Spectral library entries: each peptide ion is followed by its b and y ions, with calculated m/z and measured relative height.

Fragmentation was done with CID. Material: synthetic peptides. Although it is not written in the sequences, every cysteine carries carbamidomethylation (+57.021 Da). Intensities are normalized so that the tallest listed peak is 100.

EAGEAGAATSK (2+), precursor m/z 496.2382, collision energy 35
(147.113 | 2)(y1) (201.087 | 7)(b2) (234.145 | 15)(y2) (239.137 | 1)(y5 2+) (258.108 | 29)(b3)
(303.166 | 1)(y7 2+) (335.193 | 27)(y3) (367.688 | 1)(y8 2+) (387.151 | 9)(b4) (396.198 | 12)(y9 2+)
(406.230 | 36)(y4) (458.188 | 7)(b5) (477.267 | 18)(y5) (515.210 | 1)(b6) (534.288 | 100)(y6)
(586.247 | 1)(b7) (605.325 | 89)(y7) (657.284 | 4)(b8) (734.368 | 2)(y8) (758.332 | 2)(b9)
(791.389 | 15)(y9) (845.364 | 1)(b10) (862.427 | 1)(y10)

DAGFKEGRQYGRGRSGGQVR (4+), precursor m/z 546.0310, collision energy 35
(175.119 | 6)(y1) (187.071 | 10)(b2) (230.137 | 1)(y4 2+) (244.093 | 12)(b3) (260.132 | 1)(b5 2+)
(272.819 | 1)(y8 3+) (274.187 | 1)(y2) (287.812 | 1)(b8 3+) (302.164 | 1)(y6 2+) (324.853 | 1)(y9 3+)
(330.498 | 1)(b9 3+) (343.860 | 2)(y10 3+) (353.164 | 1)(b7 2+) (391.161 | 5)(b4) (398.215 | 2)(y11 3+)
(402.246 | 2)(y3) (403.860 | 1)(b11 3+) (408.725 | 5)(y8 2+) (431.214 | 5)(b8 2+) (459.267 | 3)(y4)
(486.776 | 8)(y9 2+) (492.935 | 3)(y13 3+) (495.244 | 83)(b9 2+) (511.942 | 100)(y14 3+) (515.287 | 7)(y10 2+)
(516.289 | 17)(y5) (519.256 | 21)(b5) (526.934 | 75)(b14 3+) (554.956 | 17)(y15 3+) (555.945 | 2)(b15 3+)
(574.952 | 3)(b16 3+) (576.775 | 4)(b10 2+) (596.818 | 5)(y11 2+) (597.654 | 71)(y16 3+) (603.321 | 15)(y6)
(605.286 | 2)(b11 2+) (636.646 | 10)(b18 3+) (646.677 | 33)(y17 3+) (648.299 | 19)(b6) (660.848 | 84)(y12 2+)
(669.668 | 14)(b19 3+) (683.337 | 2)(b12 2+) (689.363 | 4)(y19 3+) (705.320 | 3)(b7) (711.847 | 1)(b13 2+)
(738.898 | 1)(y13 2+) (759.422 | 1)(y7) (767.409 | 1)(y14 2+) (789.898 | 1)(b14 2+) (816.443 | 1)(y8)
(833.414 | 1)(b15 2+) (861.421 | 1)(b8) (861.925 | 1)(b16 2+) (954.465 | 1)(b18 2+) (969.512 | 1)(y17 2+)
(989.480 | 1)(b9) (1029.566 | 1)(y10) (1152.543 | 1)(b10)

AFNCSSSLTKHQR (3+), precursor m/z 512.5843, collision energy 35
(175.119 | 1)(y1) (219.113 | 6)(b2) (220.622 | 1)(y3 2+) (303.178 | 1)(y2) (333.156 | 1)(b3)
(335.193 | 1)(y5 2+) (391.735 | 1)(y6 2+) (435.251 | 3)(y7 2+) (440.236 | 21)(y3) (478.767 | 6)(y8 2+)
(493.186 | 10)(b4) (522.283 | 7)(y9 2+) (548.758 | 2)(b10 2+) (568.331 | 2)(y4) (602.299 | 20)(y10 2+)
(617.288 | 1)(b11 2+) (659.320 | 100)(y11 2+) (667.250 | 4)(b6) (669.379 | 1)(y5) (681.317 | 2)(b12 2+)
(732.854 | 2)(y12 2+) (754.282 | 1)(b7) (782.463 | 1)(y6) (867.367 | 1)(b8) (869.495 | 1)(y7)
(956.527 | 1)(y8) (968.414 | 1)(b9) (1043.559 | 1)(y9) (1096.509 | 1)(b10)

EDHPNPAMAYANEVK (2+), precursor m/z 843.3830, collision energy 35
(246.181 | 3)(y2) (375.224 | 2)(y3) (381.164 | 1)(b7 2+) (382.136 | 23)(b3) (463.226 | 1)(y8 2+)
(479.188 | 3)(b4) (482.203 | 1)(b9 2+) (489.267 | 6)(y4) (498.745 | 1)(y9 2+) (547.271 | 4)(y10 2+)
(560.304 | 9)(y5) (563.735 | 2)(b10 2+) (593.231 | 14)(b5) (599.253 | 2)(b11 2+) (604.292 | 1)(y11 2+)
(652.819 | 22)(y12 2+) (656.275 | 1)(b12 2+) (690.284 | 2)(b6) (721.348 | 48)(y13 2+) (723.367 | 17)(y6)
(761.321 | 8)(b7) (770.330 | 8)(b14 2+) (778.862 | 31)(y14 2+) (794.404 | 19)(y7) (892.362 | 9)(b8)
(925.445 | 10)(y8) (963.399 | 10)(b9) (996.482 | 3)(y9) (1093.535 | 55)(y10) (1126.462 | 7)(b10)
(1197.499 | 8)(b11) (1207.578 | 12)(y11) (1304.630 | 100)(y12) (1311.542 | 2)(b12) (1440.585 | 10)(b13)
(1441.689 | 9)(y13) (1539.653 | 8)(b14) (1556.716 | 1)(y14)